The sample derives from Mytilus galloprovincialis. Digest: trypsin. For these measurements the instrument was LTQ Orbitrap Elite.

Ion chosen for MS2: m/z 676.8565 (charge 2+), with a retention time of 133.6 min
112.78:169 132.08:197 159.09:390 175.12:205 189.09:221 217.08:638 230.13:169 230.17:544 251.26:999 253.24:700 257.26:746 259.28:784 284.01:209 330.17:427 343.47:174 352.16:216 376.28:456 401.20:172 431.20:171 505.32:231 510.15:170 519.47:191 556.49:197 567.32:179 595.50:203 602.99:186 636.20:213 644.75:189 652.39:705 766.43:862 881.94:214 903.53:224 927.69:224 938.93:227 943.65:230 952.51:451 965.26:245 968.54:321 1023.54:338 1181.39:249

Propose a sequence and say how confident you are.
* TDIAWNFEK[TMT6plex] | 0.99

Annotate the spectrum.
766.43	y4
652.39	y3
217.08	b2
230.17	whole tag
376.28	y1
952.51	y5
330.17	b3
159.09	imm. W
505.32	y2
189.09	a2
401.20	b4